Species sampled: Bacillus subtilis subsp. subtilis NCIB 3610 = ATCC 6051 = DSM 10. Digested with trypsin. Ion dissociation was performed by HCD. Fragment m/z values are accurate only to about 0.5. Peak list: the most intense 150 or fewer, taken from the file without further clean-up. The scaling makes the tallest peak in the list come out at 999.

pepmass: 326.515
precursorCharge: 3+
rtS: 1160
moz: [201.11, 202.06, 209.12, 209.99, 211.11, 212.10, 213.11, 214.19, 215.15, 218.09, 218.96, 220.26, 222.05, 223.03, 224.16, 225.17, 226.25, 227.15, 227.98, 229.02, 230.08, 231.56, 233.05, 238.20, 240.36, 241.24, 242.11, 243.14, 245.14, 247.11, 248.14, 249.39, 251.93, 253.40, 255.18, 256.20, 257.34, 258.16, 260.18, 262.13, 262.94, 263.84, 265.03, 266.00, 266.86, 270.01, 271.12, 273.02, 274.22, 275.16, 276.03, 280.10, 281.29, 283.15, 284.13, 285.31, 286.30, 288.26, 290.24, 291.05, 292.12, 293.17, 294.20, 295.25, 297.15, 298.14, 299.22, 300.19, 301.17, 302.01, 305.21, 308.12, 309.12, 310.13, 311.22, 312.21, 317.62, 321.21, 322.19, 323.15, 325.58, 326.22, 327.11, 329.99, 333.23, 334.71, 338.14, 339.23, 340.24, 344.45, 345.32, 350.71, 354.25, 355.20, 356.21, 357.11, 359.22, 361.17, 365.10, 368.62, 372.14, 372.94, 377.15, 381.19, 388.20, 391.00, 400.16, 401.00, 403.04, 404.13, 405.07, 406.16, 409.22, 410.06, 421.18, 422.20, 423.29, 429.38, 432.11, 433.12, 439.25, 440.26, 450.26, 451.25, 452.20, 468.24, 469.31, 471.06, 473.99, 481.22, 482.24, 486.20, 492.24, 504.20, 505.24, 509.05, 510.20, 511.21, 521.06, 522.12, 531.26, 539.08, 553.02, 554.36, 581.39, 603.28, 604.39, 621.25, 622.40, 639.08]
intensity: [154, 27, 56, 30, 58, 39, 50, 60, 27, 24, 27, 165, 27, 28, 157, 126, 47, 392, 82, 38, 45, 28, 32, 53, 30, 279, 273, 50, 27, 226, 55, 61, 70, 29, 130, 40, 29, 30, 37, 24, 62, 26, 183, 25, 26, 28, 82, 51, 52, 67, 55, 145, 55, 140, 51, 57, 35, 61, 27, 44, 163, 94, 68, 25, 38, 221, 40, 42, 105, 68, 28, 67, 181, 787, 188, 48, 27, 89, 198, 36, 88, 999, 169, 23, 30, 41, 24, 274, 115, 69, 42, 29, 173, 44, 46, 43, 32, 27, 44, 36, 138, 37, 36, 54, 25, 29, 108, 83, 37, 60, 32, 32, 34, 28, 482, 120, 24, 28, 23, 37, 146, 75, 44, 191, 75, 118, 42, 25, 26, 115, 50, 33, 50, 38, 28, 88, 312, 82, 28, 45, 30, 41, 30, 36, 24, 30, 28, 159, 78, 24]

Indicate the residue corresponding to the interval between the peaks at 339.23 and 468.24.
The observed gap, 129.01, agrees with the residue mass of glutamate (E), 129.04.

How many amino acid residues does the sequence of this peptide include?
Peptide length = 8 residues.

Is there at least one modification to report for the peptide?
Negative.

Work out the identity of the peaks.
y2 310.13, y3 439.25, y4 510.20, b3 339.23, b4 468.24, y2-H2O 292.12, y3-H2O 421.18, b2-H2O 224.16, b3-H2O 321.21, b3-NH3 322.19, b4 M+1 469.31, y4 M+1 511.21

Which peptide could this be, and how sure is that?
KIPEAEYK (90%)

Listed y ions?
y2, y3 and y4.

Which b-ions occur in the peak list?
b3 and b4.

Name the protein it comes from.
Carboxypeptidase 1 (ypwA, P50848), residues 97 to 104.